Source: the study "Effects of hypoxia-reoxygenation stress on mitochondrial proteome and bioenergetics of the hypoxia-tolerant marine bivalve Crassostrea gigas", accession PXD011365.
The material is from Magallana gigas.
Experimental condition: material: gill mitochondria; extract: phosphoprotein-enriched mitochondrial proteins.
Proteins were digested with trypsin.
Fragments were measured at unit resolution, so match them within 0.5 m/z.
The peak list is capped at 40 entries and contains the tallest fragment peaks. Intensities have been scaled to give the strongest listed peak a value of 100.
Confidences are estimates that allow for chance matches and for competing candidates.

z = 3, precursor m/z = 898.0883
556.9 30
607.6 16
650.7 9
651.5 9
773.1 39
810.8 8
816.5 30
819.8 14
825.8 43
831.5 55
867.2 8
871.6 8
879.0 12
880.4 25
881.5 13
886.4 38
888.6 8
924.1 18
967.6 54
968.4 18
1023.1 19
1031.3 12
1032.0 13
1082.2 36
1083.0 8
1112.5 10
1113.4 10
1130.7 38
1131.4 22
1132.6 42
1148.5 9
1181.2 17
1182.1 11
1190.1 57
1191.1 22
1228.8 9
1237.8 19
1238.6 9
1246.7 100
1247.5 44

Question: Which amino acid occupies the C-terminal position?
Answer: Lysine (K).

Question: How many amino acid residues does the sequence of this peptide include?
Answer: A total of 25 residues.

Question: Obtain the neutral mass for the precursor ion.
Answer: The value is 2691.243 Da, the product of (m/z − 1.00728) and 3.

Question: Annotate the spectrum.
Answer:
1112.5  y10
556.9  y10²⁺
650.7  y12²⁺
773.1  y14²⁺
816.5  y15²⁺
880.4  y16²⁺
924.1  y17²⁺
967.6  y18²⁺
1032.0  y19²⁺
1082.2  y20²⁺
1132.6  y21²⁺
1190.1  y22²⁺
1246.7  y23²⁺
831.5  y23³⁺
871.6  y16-H2O²⁺
1181.2  y22-H2O²⁺
1131.4  b11-NH3
1148.5  b11 or b22²⁺

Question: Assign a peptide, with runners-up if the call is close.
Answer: TVIDTTQSSQSPFSTPNSSQDSLHK [0.90]

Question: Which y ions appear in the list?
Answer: y10, y12, y14, y15, y16, y17, y18, y19, y20, y21, y22 and y23.

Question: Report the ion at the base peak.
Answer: m/z 1246.7 is assigned as y23²⁺, that is, the last 23 residues (IDTTQSSQSPFSTPNSSQDSLHK), charge 2+.